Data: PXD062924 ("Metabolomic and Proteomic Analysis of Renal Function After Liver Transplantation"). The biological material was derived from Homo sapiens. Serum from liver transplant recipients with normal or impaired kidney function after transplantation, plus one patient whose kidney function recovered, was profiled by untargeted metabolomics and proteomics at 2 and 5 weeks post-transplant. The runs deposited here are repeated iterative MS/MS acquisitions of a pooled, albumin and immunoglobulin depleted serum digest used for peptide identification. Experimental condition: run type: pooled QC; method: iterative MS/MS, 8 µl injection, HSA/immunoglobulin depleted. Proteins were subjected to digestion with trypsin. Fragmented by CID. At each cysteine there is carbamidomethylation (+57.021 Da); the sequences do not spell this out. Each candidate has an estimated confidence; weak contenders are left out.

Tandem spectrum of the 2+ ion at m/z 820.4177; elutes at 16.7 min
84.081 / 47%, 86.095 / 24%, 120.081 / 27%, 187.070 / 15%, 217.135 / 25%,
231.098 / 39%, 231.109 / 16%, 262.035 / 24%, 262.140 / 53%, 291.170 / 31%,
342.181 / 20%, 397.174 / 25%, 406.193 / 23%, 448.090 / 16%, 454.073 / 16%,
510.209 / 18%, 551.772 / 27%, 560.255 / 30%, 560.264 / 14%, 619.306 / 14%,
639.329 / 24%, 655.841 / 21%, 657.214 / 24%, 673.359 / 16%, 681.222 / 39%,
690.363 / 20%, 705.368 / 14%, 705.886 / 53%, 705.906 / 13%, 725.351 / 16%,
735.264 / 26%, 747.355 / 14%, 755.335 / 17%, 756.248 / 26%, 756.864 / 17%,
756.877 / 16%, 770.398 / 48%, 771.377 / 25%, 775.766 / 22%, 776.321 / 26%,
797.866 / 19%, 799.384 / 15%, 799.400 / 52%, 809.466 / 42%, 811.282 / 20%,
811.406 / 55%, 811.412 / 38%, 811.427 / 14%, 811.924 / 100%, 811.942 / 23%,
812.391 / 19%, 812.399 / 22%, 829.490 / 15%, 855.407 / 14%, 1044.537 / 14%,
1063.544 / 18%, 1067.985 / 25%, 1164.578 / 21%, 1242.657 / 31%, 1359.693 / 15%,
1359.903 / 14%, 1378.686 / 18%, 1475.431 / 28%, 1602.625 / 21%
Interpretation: not identified
Neutral mass: 1638.821 Da